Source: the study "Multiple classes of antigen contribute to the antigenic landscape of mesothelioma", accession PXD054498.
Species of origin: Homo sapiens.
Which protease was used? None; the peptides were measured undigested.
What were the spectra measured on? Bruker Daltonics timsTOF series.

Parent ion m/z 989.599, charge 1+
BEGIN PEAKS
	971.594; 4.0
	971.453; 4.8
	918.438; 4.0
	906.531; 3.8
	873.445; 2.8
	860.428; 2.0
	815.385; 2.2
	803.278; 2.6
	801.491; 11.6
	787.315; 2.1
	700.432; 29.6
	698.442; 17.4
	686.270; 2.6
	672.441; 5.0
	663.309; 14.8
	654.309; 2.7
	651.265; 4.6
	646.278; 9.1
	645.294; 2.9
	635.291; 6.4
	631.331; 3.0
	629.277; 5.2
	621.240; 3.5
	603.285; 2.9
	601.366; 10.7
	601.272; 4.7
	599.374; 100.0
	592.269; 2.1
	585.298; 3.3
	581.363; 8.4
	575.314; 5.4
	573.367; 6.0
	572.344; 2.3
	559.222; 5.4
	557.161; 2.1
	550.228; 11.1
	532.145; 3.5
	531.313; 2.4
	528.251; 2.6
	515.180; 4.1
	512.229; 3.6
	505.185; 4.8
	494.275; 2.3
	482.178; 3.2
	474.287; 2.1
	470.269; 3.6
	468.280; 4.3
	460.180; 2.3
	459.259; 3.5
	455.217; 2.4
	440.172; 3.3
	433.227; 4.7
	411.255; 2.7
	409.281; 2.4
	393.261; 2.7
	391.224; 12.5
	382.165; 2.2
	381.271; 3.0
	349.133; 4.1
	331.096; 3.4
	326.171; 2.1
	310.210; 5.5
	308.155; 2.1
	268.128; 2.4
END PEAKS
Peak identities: internal VPL (310.210), b3 (391.224), internal VPLV (409.281), internal PLVT (411.255), internal PLVTG (468.280), b4-H2O (470.269), a5 (573.367), y6-H2O (581.363), y6 (599.374), b5 (601.366), a6 (672.441), y7 (698.442), b6 (700.432), b7 (801.491), precursor-H2O (971.594)
Candidate sequences: {"KYVPLVTGL": "99%"}
Theoretical neutral mass: 988.5957 Da; Explained intensity: 55%; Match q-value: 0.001; Source protein: F-box only protein 38 (FBXO38, Q6PIJ6); Taxon: Homo sapiens; Precursor neutral mass: 988.592 Da; Residues the ladder does not order: K1-Y2, P4-L5, G8-L9